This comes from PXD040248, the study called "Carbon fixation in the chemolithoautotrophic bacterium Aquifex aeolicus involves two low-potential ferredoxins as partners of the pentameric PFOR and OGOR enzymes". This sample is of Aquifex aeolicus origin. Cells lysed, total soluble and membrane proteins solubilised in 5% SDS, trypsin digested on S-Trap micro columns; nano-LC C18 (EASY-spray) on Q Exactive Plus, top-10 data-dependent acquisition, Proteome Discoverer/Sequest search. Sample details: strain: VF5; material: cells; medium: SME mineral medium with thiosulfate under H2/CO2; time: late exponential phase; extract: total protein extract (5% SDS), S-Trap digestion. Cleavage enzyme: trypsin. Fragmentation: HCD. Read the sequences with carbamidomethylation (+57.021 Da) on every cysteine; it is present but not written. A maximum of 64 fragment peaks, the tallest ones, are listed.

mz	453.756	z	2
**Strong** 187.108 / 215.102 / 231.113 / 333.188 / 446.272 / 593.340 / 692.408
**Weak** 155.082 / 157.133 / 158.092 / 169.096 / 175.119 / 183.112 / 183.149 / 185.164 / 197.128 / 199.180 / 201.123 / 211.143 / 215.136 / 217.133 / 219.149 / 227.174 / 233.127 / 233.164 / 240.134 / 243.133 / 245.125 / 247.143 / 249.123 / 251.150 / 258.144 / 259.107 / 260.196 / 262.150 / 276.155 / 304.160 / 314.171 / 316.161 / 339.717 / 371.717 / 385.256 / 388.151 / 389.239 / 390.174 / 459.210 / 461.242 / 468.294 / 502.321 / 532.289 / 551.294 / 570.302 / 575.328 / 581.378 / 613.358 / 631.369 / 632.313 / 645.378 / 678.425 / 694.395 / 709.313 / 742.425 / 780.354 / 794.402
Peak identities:
mz,ion
175.119,y1
262.150,y2
333.188,y3
446.272,y4
593.340,y5
692.408,y6
215.102,b2
314.171,b3
461.242,b4
158.092,y1-NH3
245.125,y2-NH3
316.161,y3-NH3
575.328,y5-H2O
187.108,a2
219.149,int. VF-CO
247.143,int. VF
Call: DVVFIASR
Reliability: 99%
Close rivals: none
Theoretical neutral mass: 905.4971 Da
Protein: Alanine--tRNA ligase (alaS, O67323)
Precursor neutral mass: 905.497 Da